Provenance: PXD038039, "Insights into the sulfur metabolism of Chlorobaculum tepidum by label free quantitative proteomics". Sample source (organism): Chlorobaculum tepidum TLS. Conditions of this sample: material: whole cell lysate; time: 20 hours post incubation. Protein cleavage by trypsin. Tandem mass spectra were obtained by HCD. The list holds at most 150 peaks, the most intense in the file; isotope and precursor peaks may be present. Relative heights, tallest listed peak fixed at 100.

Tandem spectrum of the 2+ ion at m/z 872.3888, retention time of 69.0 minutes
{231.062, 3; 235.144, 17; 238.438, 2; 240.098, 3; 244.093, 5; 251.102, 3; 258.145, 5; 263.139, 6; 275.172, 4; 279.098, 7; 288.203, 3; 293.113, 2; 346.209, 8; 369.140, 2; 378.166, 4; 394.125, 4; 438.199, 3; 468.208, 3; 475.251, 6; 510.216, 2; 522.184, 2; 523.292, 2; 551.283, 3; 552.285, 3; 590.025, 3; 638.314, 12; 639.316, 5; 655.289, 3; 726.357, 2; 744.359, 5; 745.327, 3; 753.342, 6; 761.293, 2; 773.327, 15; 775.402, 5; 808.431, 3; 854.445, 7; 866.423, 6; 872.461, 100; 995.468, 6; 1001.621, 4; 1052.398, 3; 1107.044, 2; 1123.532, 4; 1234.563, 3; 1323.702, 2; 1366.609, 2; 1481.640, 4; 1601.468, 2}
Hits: {"VYDDQQELDYEAQK": "99%"}
Chemical formula: C75H110N18O30
Calculated monoisotopic mass: 1742.7635 Da
Mass error: -0.3 ppm
Bond coverage: 10 of 13
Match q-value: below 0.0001
Taxon: Chlorobaculum tepidum
Precursor neutral mass: 1742.763 Da
Stretches of unproven order: V1-Y2, D4-Q5, Q13-K14
Fragment ions: [(231.062, "int. DD"), (235.144, "a2"), (244.093, "int. DQ"), (251.102, "int. YD-CO"), (258.145, "y2-NH3"), (263.139, "b2"), (275.172, "y2"), (279.098, "int. YD"), (293.113, "int. YE"), (346.209, "y3"), (378.166, "b3"), (394.125, "int. YDD"), (475.251, "y4"), (522.184, "int. YDDQ"), (638.314, "y5"), (639.316, "y5 isotope"), (753.342, "y6"), (866.423, "y7"), (995.468, "y8"), (1123.532, "y9"), (1234.563, "y10-NH3"), (1366.609, "y11"), (1481.640, "y12")]